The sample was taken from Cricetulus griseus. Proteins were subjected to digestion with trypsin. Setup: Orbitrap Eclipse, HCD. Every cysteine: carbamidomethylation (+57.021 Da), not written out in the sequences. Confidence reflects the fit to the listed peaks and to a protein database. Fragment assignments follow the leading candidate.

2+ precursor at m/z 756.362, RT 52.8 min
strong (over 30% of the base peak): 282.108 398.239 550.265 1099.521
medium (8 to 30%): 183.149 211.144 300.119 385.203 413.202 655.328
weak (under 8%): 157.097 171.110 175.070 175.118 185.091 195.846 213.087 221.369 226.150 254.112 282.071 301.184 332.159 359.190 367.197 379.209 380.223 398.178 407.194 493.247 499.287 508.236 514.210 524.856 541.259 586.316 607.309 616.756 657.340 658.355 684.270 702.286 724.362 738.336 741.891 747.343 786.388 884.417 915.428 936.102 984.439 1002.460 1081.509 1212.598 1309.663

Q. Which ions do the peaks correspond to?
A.
157.097 int SP-CO
175.070 a2
183.149 int PL-CO
185.091 int SP
211.144 int PL
282.108 b3-H2O
300.119 b3
301.184 y3
385.203 a4
398.239 y4
413.202 b4
499.287 y5
514.210 int PSEEA
541.259 y11-H2O 2+
550.265 y11 2+
586.316 y6
655.328 y13 2+
657.340 y7
747.343 prec-H2O 2+
786.388 y8
915.428 y9
984.439 y10-H2O
1002.460 y10
1081.509 y11-H2O
1099.521 y11
1212.598 y12
1309.663 y13

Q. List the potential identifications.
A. DSPLPSEEASTPPGK, secure, 99%

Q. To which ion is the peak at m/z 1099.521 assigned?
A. m/z 1099.521 is identified as y11, representing the last 11 residues (PSEEASTPPGK), charge 1+.

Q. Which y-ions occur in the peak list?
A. y3, y4, y5, y6, y7, y8, y9, y10, y11, y12 and y13.

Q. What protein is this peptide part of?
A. Transmembrane protein 115 (Tmem115, G3H8B8), residues 319 to 333.